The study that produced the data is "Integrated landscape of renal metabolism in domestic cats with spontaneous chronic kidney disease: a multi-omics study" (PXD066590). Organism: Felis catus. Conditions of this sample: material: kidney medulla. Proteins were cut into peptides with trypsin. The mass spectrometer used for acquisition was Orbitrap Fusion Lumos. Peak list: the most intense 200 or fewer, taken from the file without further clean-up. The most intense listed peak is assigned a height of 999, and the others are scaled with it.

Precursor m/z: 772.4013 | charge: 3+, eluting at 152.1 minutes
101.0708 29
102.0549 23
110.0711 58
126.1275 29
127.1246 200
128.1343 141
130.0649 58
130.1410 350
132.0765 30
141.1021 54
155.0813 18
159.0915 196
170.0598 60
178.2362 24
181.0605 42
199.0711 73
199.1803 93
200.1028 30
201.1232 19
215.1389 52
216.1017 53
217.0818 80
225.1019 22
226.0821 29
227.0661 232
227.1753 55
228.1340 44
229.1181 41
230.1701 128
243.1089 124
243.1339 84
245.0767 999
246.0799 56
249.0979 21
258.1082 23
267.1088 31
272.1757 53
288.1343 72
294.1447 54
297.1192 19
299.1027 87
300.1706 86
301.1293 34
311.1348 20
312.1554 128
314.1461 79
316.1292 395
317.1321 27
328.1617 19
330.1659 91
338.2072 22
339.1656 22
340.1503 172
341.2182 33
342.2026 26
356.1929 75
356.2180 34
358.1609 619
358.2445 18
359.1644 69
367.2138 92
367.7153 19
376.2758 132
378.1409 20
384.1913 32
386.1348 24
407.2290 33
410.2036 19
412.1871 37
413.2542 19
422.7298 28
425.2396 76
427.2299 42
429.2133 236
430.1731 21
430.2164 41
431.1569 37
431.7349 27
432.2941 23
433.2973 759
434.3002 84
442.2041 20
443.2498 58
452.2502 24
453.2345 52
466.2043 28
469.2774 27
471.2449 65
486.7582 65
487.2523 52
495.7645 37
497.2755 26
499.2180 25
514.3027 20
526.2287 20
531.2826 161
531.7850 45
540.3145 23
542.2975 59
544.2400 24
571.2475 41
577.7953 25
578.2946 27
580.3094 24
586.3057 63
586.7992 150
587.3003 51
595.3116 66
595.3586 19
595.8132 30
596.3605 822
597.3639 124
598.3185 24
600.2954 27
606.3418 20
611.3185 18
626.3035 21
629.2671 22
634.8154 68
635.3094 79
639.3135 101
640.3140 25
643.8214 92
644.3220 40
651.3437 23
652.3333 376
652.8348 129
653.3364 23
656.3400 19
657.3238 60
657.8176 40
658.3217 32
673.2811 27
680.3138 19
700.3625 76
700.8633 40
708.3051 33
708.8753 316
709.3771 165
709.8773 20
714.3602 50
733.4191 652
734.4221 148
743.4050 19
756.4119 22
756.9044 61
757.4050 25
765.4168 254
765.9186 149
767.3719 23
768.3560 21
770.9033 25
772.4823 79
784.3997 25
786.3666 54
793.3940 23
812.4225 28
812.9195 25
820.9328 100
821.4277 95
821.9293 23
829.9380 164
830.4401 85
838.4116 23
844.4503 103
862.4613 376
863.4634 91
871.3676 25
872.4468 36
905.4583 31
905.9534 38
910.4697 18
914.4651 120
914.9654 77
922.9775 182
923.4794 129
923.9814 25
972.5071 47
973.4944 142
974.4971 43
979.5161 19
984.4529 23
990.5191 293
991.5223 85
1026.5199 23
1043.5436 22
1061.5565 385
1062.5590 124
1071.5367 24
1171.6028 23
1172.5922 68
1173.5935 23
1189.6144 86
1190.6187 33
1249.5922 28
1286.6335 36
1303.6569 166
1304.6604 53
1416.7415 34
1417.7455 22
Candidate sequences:
1) EDLIWELLNQAQEHYGK(+229.16) - 99%
Modifications: a TMT 6/10/11-plex tag on K17 | Calculated mass: 2314.1797 Da | Error: +1.0 ppm | Explained intensity: 86% | Backbone bonds with an ion: 15 of 16 | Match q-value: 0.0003 | Protein's organism: Felis catus | Residues the ladder does not order: E1-D2
Interpreted peaks:
101.0708	immonium Q
102.0549	a1
110.0711	immonium H
126.1275	reporter ion
127.1246	reporter ion
128.1343	reporter ion
130.1410	reporter ion
159.0915	immonium W
199.1803	int. LI-CO
200.1028	int. QA
201.1232	int. DL-CO
215.1389	int. EL-CO
217.0818	a2
227.0661	b2-H2O
227.1753	int. LI
228.1340	int. LN
229.1181	int. DL
230.1701	whole tag
243.1089	int. NQ
243.1339	int. EL
245.0767	b2
246.0799	b2 M+1
249.0979	int. EH-H2O
258.1082	int. QE
267.1088	int. EH
272.1757	int. IW-CO
288.1343	int. WE-CO
300.1706	int. IW
301.1293	int. HY
314.1461	int. NQA
316.1292	int. WE
317.1321	int. WE M+1
328.1617	int. QAQ
330.1659	a3
338.2072	int. ELL-H2O
340.1503	b3-H2O
341.2182	int. LLN
342.2026	int. DLI
356.1929	int. LNQ
356.2180	int. ELL
358.1609	b3
359.1644	b3 M+1
367.2138	y4²⁺
367.7153	y4²⁺ M+1
376.2758	y1
413.2542	int. LIW
422.7298	y5-H2O²⁺
427.2299	int. LNQA
429.2133	int. IWE
430.1731	int. EHY
430.2164	int. IWE M+1
431.7349	y5²⁺
433.2973	y2
434.3002	y2 M+1
442.2041	int. NQAQ
443.2498	a4
453.2345	b4-H2O
466.2043	int. AQEH
469.2774	int. LLNQ
471.2449	b4
486.7582	y6-H2O²⁺
487.2523	y6-NH3²⁺
495.7645	y6²⁺
531.2826	y7²⁺
531.7850	y7²⁺ M+1
542.2975	int. LIWE
586.3057	y8-H2O²⁺
586.7992	y8-NH3²⁺
587.3003	y8-NH3²⁺ M+1
595.3116	y8²⁺
595.8132	y8²⁺ M+1
596.3605	y3
597.3639	y3 M+1
639.3135	b5-H2O
640.3140	b5-H2O M+1
643.8214	y9-NH3²⁺
644.3220	y9-NH3²⁺ M+1
652.3333	y9²⁺
652.8348	y9²⁺ M+1
653.3364	y9²⁺ M+2
657.3238	b5
658.3217	b5 M+1
700.3625	y10-NH3²⁺
700.8633	y10-NH3²⁺ M+1
708.8753	y10²⁺
709.3771	y10²⁺ M+1
709.8773	y10²⁺ M+2
733.4191	y4
734.4221	y4 M+1
756.4119	y11-H2O²⁺
756.9044	y11-NH3²⁺
757.4050	y11-NH3²⁺ M+1
765.4168	y11²⁺
765.9186	y11²⁺ M+1
768.3560	b6-H2O
786.3666	b6
820.9328	y12-H2O²⁺
821.4277	y12-H2O²⁺ M+1
821.9293	y12-H2O²⁺ M+2
829.9380	y12²⁺
830.4401	y12²⁺ M+1
844.4503	y5-H2O
862.4613	y5
863.4634	y5 M+1
914.4651	y13-NH3²⁺
914.9654	y13-NH3²⁺ M+1
922.9775	y13²⁺
923.4794	y13²⁺ M+1
923.9814	y13²⁺ M+2
972.5071	y6-H2O
973.4944	y6-NH3
974.4971	y6-NH3 M+1
979.5161	y14²⁺
990.5191	y6
991.5223	y6 M+1
1043.5436	y7-H2O
1061.5565	y7
1062.5590	y7 M+1
1171.6028	y8-H2O
1172.5922	y8-NH3
1173.5935	y8-NH3 M+1
1189.6144	y8
1190.6187	y8 M+1
1286.6335	y9-NH3
1303.6569	y9
1304.6604	y9 M+1
1416.7415	y10
1417.7455	y10 M+1